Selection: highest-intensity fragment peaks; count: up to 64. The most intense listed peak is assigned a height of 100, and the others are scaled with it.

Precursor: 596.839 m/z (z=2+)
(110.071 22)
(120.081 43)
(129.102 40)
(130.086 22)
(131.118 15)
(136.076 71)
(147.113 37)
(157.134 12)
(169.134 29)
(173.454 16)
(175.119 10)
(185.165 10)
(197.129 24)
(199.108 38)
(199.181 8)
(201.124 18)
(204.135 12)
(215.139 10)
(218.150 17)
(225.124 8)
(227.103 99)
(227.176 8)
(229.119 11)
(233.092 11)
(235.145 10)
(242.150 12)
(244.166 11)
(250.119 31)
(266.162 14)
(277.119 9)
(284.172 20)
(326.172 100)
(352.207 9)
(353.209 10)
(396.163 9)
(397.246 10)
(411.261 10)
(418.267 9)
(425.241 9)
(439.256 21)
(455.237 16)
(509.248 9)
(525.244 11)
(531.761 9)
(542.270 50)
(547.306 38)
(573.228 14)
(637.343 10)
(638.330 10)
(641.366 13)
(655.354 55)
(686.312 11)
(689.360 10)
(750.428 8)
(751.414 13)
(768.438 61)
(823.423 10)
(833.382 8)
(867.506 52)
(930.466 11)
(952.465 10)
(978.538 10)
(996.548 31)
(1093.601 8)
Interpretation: VPEVLLSGNHK
Confidence: 0.99
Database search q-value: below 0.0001
Source protein: tRNA (guanine-N(1)-)-methyltransferase (trmD, Q8R5Y4)
Location: 185-195
Order not fixed by the main ion series: G8-N9
Fragment matches: H immonium at 110.071 | y1-H2O at 129.102 | y1-NH3 at 130.086 | y1 at 147.113 | a2 at 169.134 | b2 at 197.129 | int(PE-CO) at 199.108 | int(LL-CO) at 199.181 | int(LS) at 201.124 | int(PE) at 227.103 | int(LL) at 227.176 | int(EV) at 229.119 | y2-H2O at 266.162 | y2 at 284.172 | b3 at 326.172 | int(SGNH) at 396.163 | a4 at 397.246 | b4 at 425.241 | int(PEVL) at 439.256 | y4 at 455.237 | y5-NH3 at 525.244 | y5 at 542.270 | y10²⁺ at 547.306 | y6-H2O at 637.343 | y6-NH3 at 638.330 | y6 at 655.354 | y7-H2O at 750.428 | y7-NH3 at 751.414 | y7 at 768.438 | y8 at 867.506 | y9-H2O at 978.538 | y9 at 996.548 | y10 at 1093.601

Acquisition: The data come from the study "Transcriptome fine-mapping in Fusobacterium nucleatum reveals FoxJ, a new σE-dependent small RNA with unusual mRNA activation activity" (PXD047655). The sample comes from Fusobacterium nucleatum subsp. nucleatum ATCC 23726. Sample details: strain: ATCC 23726; material: cells; genome: NZ_CP028109.1. Proteolysis: trypsin. Instrument used: Orbitrap Fusion. Fragmentation used: HCD.